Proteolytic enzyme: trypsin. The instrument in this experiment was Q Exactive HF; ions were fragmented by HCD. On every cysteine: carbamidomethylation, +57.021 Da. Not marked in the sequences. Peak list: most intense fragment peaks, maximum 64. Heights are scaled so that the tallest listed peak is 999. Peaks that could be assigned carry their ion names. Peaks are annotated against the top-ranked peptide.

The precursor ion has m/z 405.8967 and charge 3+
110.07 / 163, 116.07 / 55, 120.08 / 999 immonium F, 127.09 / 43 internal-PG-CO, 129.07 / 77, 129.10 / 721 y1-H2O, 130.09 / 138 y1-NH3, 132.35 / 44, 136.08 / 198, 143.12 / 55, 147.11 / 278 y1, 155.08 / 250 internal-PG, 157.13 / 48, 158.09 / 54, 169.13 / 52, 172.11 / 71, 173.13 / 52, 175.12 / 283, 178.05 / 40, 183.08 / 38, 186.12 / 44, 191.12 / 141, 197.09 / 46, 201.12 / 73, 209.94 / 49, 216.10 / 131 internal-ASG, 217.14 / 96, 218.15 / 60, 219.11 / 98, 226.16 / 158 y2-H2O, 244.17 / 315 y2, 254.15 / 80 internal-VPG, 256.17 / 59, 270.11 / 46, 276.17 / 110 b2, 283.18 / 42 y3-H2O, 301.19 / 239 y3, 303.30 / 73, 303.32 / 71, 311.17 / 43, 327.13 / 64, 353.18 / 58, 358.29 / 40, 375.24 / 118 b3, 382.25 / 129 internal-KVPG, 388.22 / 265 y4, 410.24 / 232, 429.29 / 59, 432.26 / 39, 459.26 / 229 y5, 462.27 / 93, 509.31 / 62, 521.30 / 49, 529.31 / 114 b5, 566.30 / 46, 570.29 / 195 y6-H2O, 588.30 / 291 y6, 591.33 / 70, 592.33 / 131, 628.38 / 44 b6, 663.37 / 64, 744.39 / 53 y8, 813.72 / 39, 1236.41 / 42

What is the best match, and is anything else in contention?
  FKVPGVEASGPK (99%)